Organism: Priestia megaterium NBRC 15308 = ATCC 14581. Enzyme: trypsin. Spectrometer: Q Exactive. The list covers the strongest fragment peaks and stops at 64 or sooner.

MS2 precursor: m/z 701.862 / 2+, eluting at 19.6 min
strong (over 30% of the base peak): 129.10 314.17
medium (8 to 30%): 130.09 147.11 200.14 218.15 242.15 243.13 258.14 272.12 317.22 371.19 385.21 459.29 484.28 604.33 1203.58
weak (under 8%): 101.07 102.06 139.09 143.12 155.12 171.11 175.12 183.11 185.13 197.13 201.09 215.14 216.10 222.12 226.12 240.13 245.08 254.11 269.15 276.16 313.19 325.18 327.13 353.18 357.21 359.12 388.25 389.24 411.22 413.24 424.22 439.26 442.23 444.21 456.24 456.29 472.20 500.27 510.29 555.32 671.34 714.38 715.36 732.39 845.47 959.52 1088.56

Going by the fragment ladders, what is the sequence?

The 2+ precursor at m/z 701.862 corresponds to a neutral mass of 1401.709 Da.

y series, C-terminal residue first, counted from water plus a proton (19.018):
y1 147.11: +128.09 = K
y2 276.16: +129.05 = E
y3 389.24: +113.08 = L/I
y5 604.33: +215.09 = a gap that could be N + T, or Q + S
y6 732.39: +128.06 = Q
y7 845.47: +113.08 = L/I
y8 959.52: +114.05 = N
y9 1088.56: +129.04 = E
y10 1203.58: +115.02 = D
Subtracting the last y ion from MH+: 199.14 = a gap that could be A + K

b ladder, read from the N-terminal end, beginning with a proton (1.007):
b2 200.14: +199.13 = a gap that could be A + K
b4 444.21: +244.07 = a gap that could be D + E, or M(+15.99) + P
b6 671.34: +227.13 = a gap that could be A + R, or L/I + N, or Q + V

Result: [gap 199.13]DENLQ[gap 215.09]LEK, incomplete where a mass is shown. L stands for leucine or isoleucine, which have the same mass.

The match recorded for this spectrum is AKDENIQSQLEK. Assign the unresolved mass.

AK accounts for the 199.13 gap (calc. 199.132).
SQ accounts for the 215.09 gap (calc. 215.091).
Its calculated mass is 1401.710 Da, and the precursor gives 1401.709.

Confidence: almost certain
Peak identities:
| m/z | ion |
|---|---|
| 147.11 | y1 |
| 276.16 | y2 |
| 389.24 | y3 |
| 604.33 | y5 |
| 732.39 | y6 |
| 845.47 | y7 |
| 959.52 | y8 |
| 1088.56 | y9 |
| 1203.58 | y10 |
| 200.14 | b2 |
| 444.21 | b4 |
| 671.34 | b6 |
| 129.10 | y1-H2O |
| 130.09 | y1-NH3 |
| 258.14 | y2-H2O |
| 500.27 | y4-NH3 |
| 714.38 | y6-H2O |
| 715.36 | y6-NH3 |
| 183.11 | b2-NH3 |
| 353.18 | internal-QLE-H2O |
| 359.12 | internal-DEN |
| 371.19 | internal-QLE |
| 472.20 | internal-DENI |
| 101.07 | immonium Q |
| 102.06 | immonium E |